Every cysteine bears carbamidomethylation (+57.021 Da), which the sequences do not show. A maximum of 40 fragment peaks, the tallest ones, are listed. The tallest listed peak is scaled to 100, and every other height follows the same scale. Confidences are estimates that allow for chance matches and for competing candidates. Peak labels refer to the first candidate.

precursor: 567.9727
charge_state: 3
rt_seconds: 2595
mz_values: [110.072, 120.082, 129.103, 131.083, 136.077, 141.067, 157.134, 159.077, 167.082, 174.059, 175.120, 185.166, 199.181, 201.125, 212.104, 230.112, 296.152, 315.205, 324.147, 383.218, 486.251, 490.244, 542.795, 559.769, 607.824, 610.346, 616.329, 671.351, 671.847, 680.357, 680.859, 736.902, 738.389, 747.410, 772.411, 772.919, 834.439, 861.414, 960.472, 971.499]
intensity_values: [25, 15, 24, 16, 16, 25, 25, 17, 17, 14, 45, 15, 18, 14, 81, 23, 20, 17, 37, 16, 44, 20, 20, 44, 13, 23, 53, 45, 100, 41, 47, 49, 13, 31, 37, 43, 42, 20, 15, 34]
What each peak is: 175.120 [y1 +R], 383.218 [y3 +AH], 610.346 [y5 +NI], 747.410 [y6 +H], 834.439 [y7 +S], 971.499 [y8 +H], 486.251 [y8++], 542.795 [y9++ +L], 616.329 [y10++ +F], 680.357 [y11++ +Q], 736.902 [y12++ +I], 159.077 [b2 +GT], 230.112 [b3 +A], 671.351 [y11-H2O++], 671.847 [y11-NH3++], 141.067 [b2-H2O], 212.104 [b3-H2O], 131.083 [a2], 110.072 [imm(H)], 120.082 [imm(F)], 680.859 [y11++ isotope]
Candidate: GTAIQFLHSHNIAHR [firm, 99%]
Modifications: none
Error: +6.1 ppm
Explained intensity: 65%
Protein: MAP kinase-activated protein kinase 3 (MAPKAPK3, Q16644)
Position in protein: 151-165
Neutral mass: 1700.896 Da
Order not fixed by the main ion series: G1-T2, N11-I12, A13-H14

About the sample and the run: The biological source of the sample is Homo sapiens. The technique used to fragment the peptides was HCD.